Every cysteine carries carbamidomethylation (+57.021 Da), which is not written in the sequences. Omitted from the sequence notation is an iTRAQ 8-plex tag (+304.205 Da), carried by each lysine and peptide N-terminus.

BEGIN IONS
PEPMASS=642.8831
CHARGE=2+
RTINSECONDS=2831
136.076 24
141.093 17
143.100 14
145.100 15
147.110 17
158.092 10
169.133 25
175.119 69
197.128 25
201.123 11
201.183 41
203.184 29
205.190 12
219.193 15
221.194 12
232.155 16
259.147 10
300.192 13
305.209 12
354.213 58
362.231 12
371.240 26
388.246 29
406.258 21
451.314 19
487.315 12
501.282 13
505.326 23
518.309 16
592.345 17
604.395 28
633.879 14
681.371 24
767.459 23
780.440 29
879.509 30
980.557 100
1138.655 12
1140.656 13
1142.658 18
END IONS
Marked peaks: Y immonium at 136.076, y1-NH3 at 158.092, internal-PV-CO at 169.133, y1 at 175.119, internal-PV at 197.128, y3-NH3 at 354.213, y3 at 371.240, b1 at 406.258, b2-H2O at 487.315, y4-NH3 at 501.282, b2 at 505.326, y4 at 518.309, b3 at 604.395, precursor-H2O++ at 633.879, y5 at 681.371, b4 at 767.459, y6 at 780.440, y7 at 879.509
Plausible peptides:
1. TVVYFPVR: confident, 99%
Modifications: only the fixed ones
Chemical formula: C55[13C]7H97N14[15N]O14
Mass error: -2.2 ppm
Intensity explained: 51%
Cleavages seen: 6 of 7
Taxon: Homo sapiens
Precursor neutral mass: 1283.752 Da
Specificity: one end was not made by the enzyme
Residues whose order the peaks leave open: P6-V7

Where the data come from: The origin of the sample is Homo sapiens. Conditions of this sample: material: uterosacral ligament connective tissue. The enzyme used for digestion was trypsin. The experiment used Q Exactive as its mass spectrometer.